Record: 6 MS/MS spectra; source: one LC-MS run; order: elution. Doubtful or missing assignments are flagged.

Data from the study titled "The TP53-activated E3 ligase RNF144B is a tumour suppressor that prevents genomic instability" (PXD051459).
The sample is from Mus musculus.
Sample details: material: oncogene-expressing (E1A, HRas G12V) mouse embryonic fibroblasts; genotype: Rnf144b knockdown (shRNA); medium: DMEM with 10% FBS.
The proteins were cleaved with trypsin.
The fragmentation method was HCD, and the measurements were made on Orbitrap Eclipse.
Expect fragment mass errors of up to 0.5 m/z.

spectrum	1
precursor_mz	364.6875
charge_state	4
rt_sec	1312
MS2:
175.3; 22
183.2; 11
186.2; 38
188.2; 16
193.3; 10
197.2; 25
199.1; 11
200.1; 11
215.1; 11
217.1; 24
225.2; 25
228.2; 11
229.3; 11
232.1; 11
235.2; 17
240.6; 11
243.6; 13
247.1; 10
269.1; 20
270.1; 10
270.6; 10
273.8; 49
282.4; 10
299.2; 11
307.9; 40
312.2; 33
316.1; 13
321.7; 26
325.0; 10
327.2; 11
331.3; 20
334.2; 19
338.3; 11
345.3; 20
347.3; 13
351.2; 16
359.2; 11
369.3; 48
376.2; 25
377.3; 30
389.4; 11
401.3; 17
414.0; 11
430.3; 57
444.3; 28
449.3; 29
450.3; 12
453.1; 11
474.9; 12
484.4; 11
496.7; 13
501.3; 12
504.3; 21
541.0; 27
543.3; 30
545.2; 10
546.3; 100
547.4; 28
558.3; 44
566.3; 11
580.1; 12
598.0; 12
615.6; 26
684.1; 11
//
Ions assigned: 175.3 [y1], 312.2 [y2], 449.3 [y3], 546.3 [y4], 273.8 [y4^2+], 496.7 [y8^2+], 377.3 [y9^3+], 228.2 [b2], 327.2 [b3], 504.3 [b9^2+], 450.3 [y3 isotope], 547.4 [y4 isotope]
Match: LNVHMDSIPHHR
ID confidence: 80%
Also possible: -

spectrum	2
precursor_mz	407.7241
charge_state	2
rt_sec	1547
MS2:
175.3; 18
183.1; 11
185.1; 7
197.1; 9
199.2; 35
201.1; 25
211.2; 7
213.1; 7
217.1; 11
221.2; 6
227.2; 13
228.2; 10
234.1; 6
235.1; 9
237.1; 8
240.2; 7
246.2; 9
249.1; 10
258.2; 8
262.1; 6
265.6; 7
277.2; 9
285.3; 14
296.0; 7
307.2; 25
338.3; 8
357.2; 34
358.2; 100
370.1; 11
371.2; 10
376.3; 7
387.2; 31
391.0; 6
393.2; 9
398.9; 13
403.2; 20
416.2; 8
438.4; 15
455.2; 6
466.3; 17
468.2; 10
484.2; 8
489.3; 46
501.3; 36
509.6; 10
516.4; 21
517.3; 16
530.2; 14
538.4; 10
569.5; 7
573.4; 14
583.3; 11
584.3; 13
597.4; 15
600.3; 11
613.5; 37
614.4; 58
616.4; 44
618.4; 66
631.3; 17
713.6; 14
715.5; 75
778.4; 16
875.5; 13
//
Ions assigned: none
Match: not identified

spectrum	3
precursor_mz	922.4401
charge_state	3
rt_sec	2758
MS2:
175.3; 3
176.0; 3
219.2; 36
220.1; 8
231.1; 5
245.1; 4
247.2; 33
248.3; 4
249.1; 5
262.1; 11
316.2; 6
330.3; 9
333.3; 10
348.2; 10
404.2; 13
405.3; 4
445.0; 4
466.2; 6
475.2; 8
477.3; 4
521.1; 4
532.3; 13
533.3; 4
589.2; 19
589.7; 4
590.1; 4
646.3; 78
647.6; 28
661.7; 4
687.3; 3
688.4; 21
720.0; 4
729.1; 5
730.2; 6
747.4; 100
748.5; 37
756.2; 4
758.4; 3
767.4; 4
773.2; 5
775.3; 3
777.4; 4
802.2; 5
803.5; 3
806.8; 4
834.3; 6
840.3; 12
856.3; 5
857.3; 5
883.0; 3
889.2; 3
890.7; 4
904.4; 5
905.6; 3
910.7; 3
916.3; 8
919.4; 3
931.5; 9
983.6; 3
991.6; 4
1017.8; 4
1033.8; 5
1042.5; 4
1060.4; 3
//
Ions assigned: none
Match: unassigned

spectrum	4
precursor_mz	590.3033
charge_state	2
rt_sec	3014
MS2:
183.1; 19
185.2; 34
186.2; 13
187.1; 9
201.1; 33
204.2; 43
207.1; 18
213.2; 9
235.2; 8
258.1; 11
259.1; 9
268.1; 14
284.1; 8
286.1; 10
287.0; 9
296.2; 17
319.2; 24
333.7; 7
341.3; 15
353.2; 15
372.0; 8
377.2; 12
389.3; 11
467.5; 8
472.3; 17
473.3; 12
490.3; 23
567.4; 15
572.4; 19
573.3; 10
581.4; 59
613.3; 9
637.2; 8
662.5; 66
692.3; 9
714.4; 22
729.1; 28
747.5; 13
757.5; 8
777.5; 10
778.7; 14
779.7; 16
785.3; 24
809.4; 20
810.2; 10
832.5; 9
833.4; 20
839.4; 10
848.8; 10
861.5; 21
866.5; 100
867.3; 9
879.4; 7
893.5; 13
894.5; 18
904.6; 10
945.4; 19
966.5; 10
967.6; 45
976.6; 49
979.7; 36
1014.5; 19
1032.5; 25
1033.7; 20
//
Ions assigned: 389.3 [y3], 490.3 [y4], 662.5 [y6], 809.4 [y7], 866.5 [y8], 979.7 [y9], 201.1 [b2], 472.3 [y4-H2O], 1032.5 [y10-H2O], 183.1 [b2-H2O], 296.2 [b3-H2O], 353.2 [b4-H2O], 286.1 [a3], 581.4 [precursor-H2O^2+], 810.2 [y7 isotope], 867.3 [y8 isotope], 1033.7 [y10-H2O isotope]
Match: EAIGFATTVDR
ID confidence: 98%
Also possible: -
Chemical formula: C51H82N14O18 | Intensity explained: 40%

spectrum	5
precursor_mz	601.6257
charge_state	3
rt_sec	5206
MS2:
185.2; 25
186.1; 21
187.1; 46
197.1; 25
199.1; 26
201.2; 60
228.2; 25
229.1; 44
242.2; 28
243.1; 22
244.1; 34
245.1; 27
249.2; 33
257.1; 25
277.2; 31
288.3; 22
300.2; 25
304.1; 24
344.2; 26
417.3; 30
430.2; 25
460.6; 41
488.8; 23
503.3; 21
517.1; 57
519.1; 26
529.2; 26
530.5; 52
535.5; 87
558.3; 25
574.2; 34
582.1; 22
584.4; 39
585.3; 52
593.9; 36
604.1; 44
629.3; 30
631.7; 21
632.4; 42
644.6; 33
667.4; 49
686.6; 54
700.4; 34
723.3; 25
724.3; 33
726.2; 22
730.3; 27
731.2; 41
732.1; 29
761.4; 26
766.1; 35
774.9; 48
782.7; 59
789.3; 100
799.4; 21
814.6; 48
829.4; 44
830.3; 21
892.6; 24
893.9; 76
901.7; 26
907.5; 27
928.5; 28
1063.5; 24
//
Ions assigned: none
Match: no peptide assigned

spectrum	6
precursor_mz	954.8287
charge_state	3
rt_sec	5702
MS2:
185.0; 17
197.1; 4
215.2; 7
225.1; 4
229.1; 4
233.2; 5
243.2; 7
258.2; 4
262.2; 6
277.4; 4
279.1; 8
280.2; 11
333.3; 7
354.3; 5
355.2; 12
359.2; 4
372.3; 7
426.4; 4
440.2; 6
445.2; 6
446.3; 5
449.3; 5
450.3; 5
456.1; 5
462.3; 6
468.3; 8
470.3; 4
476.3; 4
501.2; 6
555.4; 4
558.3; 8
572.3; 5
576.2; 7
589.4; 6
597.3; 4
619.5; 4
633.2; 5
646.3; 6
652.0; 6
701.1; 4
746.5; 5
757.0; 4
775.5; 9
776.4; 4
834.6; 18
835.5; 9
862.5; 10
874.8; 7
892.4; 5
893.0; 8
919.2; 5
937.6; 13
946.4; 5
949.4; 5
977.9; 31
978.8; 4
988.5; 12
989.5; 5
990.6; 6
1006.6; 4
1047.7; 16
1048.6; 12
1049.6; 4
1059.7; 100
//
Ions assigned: 333.3 [y3], 834.6 [y8], 990.6 [y9], 1047.7 [y10], 977.9 [y18^2+], 862.5 [y24^3+], 746.5 [b7], 558.3 [b5-H2O], 835.5 [y8 isotope], 1048.6 [y10 isotope]
Match: YDPSIGIYGLDFYVVLGRPGFSIADK
ID confidence: 99%
Also possible: -
Chemical formula: C136H200N30O38 | Intensity explained: 23%